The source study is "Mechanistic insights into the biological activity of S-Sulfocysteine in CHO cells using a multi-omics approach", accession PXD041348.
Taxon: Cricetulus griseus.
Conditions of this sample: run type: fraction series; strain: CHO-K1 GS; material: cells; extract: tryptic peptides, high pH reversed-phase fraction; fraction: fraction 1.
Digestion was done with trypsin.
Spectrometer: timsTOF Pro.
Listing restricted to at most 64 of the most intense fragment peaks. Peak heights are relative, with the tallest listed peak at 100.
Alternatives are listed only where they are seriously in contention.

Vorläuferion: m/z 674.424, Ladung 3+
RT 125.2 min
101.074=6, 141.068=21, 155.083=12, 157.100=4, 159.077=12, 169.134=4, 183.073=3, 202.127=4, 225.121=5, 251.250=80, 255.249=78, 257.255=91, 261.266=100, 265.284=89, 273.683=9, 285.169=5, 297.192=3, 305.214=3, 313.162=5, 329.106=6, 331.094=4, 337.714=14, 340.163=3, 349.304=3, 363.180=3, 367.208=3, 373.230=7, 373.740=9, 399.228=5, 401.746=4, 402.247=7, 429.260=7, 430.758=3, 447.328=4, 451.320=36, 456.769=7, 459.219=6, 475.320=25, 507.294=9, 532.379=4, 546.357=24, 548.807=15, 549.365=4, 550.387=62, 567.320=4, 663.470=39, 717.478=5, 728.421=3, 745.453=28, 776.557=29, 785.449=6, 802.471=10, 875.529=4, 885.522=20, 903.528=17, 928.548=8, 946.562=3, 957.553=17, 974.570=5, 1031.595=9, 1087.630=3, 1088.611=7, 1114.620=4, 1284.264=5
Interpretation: [TMTpro]-AVAQAGTAGTLLIVK[TMTpro]
Reliability: 0.99
Formula: C79[13C]14H163N19[15N]4O25
Cleavages seen: 11 of 14
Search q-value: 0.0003
Precursor neutral mass: 2020.250 Da
Order not fixed by the main ion series: A1-V2, Q4-A5, T10-L11
Ion assignments: y1 451.32, y2 550.39, y3 663.47, y4 776.56, b2 475.32, b3 546.36, b5 745.45, b6 802.47, b7 903.53, b8 974.57, b9 1031.60, y2-18 532.38, b5-17 728.42, b6-17 785.45, b7-18 885.52, b10-18 1114.62, a2 447.33, a7 875.53, a8 946.56, cleaved tag 305.21